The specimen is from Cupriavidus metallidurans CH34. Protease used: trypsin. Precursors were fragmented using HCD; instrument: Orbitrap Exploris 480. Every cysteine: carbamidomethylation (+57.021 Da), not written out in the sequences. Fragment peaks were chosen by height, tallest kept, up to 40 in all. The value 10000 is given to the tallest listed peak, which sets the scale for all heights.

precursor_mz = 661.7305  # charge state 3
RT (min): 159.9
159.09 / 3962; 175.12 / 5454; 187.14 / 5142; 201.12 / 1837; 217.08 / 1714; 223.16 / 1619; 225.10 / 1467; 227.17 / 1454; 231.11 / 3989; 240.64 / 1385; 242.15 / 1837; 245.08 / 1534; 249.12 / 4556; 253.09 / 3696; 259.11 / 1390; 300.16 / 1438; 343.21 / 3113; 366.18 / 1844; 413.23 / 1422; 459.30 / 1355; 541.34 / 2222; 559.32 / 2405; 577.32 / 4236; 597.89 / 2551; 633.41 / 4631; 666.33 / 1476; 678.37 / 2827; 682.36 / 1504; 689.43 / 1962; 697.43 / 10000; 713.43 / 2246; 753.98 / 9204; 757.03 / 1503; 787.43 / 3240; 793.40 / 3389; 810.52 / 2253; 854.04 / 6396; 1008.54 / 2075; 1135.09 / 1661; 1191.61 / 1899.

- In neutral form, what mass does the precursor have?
  Evaluating 3 × (m/z − 1.00728) gives 1982.170 Da.

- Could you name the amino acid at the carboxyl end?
  It is arginine (R).

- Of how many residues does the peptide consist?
  Length: 18 residues.

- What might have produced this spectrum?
  EFSLLQALLVRPGAILSR
Probability correct: 99%

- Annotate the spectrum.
  y13^2 at 697.43, y14^2 at 753.98, y16^2 at 854.04, y1 at 175.12, y12^2 at 633.41, a2 at 249.12, y11^2 at 597.89, y15^2 at 810.52, y7 at 713.43, y10^2 at 541.34, int(SL) at 201.12, int(LQ) at 242.15, int(LL) at 227.17, b2-H2O at 259.11

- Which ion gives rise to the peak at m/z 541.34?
  mz=541.34; ion=y10^2; description=the last 10 residues (LVRPGAILSR), charge 2+

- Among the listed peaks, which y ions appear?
  y1, y7, y10, y11, y12, y13, y14, y15 and y16.

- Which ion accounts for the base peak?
  You are looking at y13^2 at m/z 697.43, which corresponds to the last 13 residues (QALLVRPGAILSR), charge 2+.